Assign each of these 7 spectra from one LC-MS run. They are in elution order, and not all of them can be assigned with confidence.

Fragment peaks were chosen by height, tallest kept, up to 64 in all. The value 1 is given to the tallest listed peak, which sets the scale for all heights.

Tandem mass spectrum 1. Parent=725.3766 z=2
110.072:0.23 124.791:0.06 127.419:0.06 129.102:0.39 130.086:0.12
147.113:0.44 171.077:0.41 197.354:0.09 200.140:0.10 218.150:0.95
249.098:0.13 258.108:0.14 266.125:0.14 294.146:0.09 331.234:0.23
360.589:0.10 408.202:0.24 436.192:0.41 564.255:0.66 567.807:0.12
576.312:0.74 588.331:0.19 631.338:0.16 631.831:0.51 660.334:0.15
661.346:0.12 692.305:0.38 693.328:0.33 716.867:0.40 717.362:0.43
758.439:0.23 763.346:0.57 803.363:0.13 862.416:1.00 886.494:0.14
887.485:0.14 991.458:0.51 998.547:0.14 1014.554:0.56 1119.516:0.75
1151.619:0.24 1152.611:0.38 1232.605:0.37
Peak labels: 110.072 is imm. H, 129.102 is y(1)-H2O, 130.086 is y(1)-NH3, 147.113 is y(1), 171.077 is b(1), 200.140 is y(2)-H2O, 218.150 is y(2), 258.108 is int EQ, 266.125 is int QH, 331.234 is y(3), 408.202 is a(3), 436.192 is b(3), 564.255 is b(4), 576.312 is y(10)++, 588.331 is y(5), 631.338 is y(11)-H2O++, 631.831 is y(11)-NH3++, 692.305 is b(5), 716.867 is prec-NH3++, 758.439 is y(7), 763.346 is b(6), 862.416 is b(7), 886.494 is y(8), 991.458 is b(8), 1014.554 is y(9), 1119.516 is b(9), 1151.619 is y(10), 1232.605 is b(10)
Peptide call: (ac)-QQHQQAVEQIAK
Est. probability: 0.99
Modifications: acetylation on the N-terminus
Order taken from the database: none

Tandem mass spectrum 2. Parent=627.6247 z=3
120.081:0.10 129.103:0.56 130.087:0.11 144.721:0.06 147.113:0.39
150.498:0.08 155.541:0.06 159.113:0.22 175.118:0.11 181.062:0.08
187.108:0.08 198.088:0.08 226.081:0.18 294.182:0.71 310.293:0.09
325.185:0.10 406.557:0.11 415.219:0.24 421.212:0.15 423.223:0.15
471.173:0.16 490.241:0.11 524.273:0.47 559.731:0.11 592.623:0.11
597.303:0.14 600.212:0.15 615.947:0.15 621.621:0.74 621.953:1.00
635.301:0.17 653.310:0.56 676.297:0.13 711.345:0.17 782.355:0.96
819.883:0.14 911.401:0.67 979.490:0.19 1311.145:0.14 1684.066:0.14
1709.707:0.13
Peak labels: 120.081 is imm. F, 129.103 is y(1)-H2O, 130.087 is y(1)-NH3, 147.113 is y(1), 226.081 is b(2)-NH3, 294.182 is y(2), 421.212 is b(7)++, 423.223 is y(3), 524.273 is y(4), 621.621 is prec-H2O+++, 621.953 is prec-NH3+++, 635.301 is y(5)-H2O, 653.310 is y(5), 782.355 is y(6), 819.883 is y(13)++, 911.401 is y(7)
Peptide call: QNEKLNNQ(deam)EEETEFK
Est. probability: 0.55
Alternative assignments: QNEKLN(deam)NQEEETEFK (0.15); QNEKLNN(deam)QEEETEFK (0.15); QNEKLNNQEEETEFK as its M+1 isotope (0.05)

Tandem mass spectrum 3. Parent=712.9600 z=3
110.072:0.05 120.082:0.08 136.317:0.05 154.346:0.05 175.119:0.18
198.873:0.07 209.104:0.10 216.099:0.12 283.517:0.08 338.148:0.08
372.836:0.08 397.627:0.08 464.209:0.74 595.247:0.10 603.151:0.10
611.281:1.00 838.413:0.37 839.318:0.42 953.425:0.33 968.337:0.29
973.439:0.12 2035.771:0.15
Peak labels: 110.072 is imm. H, 120.082 is imm. F, 175.119 is y(1), 209.104 is b(2), 338.148 is b(3), 464.209 is y(4), 595.247 is b(5), 611.281 is y(5), 838.413 is y(7), 839.318 is b(7), 953.425 is y(8)
Peptide call: AHEEQDEESQ(deam)DNLFSSDR
Est. probability: 0.65
Alternative assignments: AHEEQDEESQDNLFSSDR as its M+1 isotope (0.30)

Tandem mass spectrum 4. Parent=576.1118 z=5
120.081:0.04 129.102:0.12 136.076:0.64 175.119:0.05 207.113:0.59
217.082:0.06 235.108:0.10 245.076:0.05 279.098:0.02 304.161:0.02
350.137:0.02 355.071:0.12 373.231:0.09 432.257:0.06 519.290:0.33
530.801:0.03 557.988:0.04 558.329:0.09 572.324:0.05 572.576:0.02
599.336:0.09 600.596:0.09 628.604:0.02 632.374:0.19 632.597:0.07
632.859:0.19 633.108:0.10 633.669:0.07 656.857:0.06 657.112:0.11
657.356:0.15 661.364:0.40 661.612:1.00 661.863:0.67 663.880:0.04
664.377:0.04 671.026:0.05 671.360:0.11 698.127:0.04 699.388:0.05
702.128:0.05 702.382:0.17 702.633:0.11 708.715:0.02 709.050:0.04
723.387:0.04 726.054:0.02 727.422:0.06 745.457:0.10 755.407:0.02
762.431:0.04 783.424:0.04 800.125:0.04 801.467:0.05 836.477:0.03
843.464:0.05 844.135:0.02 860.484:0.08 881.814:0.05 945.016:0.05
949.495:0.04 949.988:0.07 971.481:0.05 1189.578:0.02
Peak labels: 120.081 is imm. F, 136.076 is imm. Y, 175.119 is y(1), 207.113 is a(2), 235.108 is b(2), 304.161 is y(2), 350.137 is b(3), 373.231 is y(6)++, 432.257 is y(3), 519.290 is y(4), 530.801 is y(9)++, 557.988 is y(14)+++, 599.336 is y(10)++, 632.374 is y(5), 727.422 is y(12)++, 745.457 is y(6), 762.431 is y(19)+++, 800.125 is y(20)+++, 836.477 is y(14)++, 843.464 is y(7)-NH3, 860.484 is y(7)
Peptide call: AYDELRLQSEAFKKHSLDLLSKER
Est. probability: 0.99
Modifications: none
Order taken from the database: A1-Y2, R6-E10, A11-F12, S16-L17

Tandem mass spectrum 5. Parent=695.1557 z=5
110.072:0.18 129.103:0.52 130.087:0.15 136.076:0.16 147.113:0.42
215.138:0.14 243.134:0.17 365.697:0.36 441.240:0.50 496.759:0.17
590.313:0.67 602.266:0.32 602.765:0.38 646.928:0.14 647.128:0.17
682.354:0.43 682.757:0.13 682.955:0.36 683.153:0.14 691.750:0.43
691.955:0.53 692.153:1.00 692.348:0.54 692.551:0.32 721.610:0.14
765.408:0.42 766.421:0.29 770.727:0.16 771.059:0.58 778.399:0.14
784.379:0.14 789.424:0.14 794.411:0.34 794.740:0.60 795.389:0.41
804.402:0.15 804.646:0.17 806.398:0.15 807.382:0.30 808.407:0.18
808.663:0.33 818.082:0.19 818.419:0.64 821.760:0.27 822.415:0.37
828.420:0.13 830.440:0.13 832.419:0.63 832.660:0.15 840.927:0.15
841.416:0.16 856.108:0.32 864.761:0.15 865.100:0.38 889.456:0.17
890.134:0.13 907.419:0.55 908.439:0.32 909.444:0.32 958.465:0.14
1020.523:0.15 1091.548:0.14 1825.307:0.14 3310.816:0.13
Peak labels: 110.072 is imm. H, 129.103 is y(1)-H2O, 130.087 is y(1)-NH3, 136.076 is imm. Y, 147.113 is y(1), 215.138 is a(2), 243.134 is b(2), 441.240 is y(7)++, 496.759 is y(8)-H2O++, 590.313 is y(5), 682.354 is prec-CH4SO^5, 691.750 is prec-NH3^5, 691.955 is prec-NH3^5 iso1, 692.153 is prec-NH3^5 iso2, 692.348 is y(11)-NH3++, 770.727 is y(18)+++, 794.411 is y(19)+++, 794.740 is y(19)+++ iso1, 806.398 is b(6), 818.082 is y(20)+++, 828.420 is b(14)++, 889.456 is y(22)+++, 907.419 is b(7), 958.465 is b(16)++, 1020.523 is b(8), 1091.548 is b(9)
Peptide call: LEERFMTLAANHELM(ox)LRFKDEYKSENIK
Est. probability: 0.90
Modifications: oxidation on M15
Order taken from the database: L1-E2, E3-M6, N11-L14, M15-L16, R17-E21, Y22-K23, S24-I27

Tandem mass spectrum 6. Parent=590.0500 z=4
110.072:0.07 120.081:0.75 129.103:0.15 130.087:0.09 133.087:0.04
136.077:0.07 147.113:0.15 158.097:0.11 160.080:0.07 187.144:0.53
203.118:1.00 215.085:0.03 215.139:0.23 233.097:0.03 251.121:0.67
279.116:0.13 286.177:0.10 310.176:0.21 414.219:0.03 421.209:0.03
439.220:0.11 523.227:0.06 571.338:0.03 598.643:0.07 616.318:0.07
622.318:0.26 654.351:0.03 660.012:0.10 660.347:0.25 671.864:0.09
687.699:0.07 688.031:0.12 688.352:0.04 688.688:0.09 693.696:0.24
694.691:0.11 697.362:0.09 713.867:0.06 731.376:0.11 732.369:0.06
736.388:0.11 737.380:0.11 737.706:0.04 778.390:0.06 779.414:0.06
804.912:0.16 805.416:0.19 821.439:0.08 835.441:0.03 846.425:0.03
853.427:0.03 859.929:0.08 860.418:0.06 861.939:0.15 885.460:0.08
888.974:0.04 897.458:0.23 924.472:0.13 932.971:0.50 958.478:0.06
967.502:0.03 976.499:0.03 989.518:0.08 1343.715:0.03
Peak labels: 110.072 is imm. H, 120.081 is imm. F, 129.103 is y(1)-H2O, 130.087 is y(1)-NH3, 136.077 is imm. Y, 147.113 is y(1), 187.144 is int TL-CO, 215.085 is int MT-H2O, 215.139 is int TL, 233.097 is int MT, 251.121 is a(2), 279.116 is b(2), 286.177 is int TLA, 310.176 is y(2), 421.209 is y(3)-H2O, 439.220 is y(3), 598.643 is y(14)+++, 622.318 is y(15)+++, 660.012 is y(16)+++, 671.864 is y(10)++, 693.696 is y(17)+++, 736.388 is y(11)++, 737.380 is y(18)+++, 737.706 is b(18)+++, 804.912 is y(12)++, 805.416 is y(12)++ iso1, 853.427 is y(13)-NH3++, 861.939 is y(13)++, 897.458 is y(14)++, 924.472 is y(15)-NH3++, 932.971 is y(15)++, 967.502 is y(7)-H2O, 989.518 is y(16)++
Peptide call: FMTLAANHELMLRFKDEYK
Est. probability: 0.99
Modifications: none
Order taken from the database: L10-D16

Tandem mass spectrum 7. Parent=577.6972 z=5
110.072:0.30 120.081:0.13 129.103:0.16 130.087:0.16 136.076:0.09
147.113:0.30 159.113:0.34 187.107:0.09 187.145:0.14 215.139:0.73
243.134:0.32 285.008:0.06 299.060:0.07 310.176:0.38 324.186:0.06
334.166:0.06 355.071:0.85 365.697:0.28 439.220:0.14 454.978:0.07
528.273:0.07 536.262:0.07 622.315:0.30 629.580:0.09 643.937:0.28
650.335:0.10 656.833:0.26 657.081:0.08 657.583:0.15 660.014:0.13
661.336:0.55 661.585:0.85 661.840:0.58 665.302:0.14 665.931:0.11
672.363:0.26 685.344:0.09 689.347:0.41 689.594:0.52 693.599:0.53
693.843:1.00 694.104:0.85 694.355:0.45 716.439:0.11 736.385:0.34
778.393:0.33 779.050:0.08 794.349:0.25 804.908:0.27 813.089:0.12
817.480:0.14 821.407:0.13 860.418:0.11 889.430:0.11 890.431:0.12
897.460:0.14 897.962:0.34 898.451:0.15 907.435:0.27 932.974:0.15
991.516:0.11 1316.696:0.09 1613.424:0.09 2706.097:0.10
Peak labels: 110.072 is imm. H, 120.081 is imm. F, 129.103 is y(1)-H2O, 130.087 is y(1)-NH3, 136.076 is imm. Y, 147.113 is y(1), 215.139 is a(2), 243.134 is b(2), 310.176 is y(2), 439.220 is y(3), 528.273 is b(4), 536.262 is int RFMT, 622.315 is y(15)+++, 660.014 is y(16)+++, 736.385 is y(11)++, 804.908 is y(12)++, 889.430 is b(7)-H2O, 890.431 is b(7)-H2O iso1, 897.460 is y(14)++, 907.435 is b(7), 932.974 is y(15)++
Peptide call: LEERFMTLAANHELMLRFKDEYK
Est. probability: 0.90
Modifications: none
Order taken from the database: L1-E2, E3-R4, F5-T7, A10-N11, E13-D20

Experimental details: The biological material was derived from Homo sapiens. The proteins had been digested by trypsin. Ions fragmented via HCD.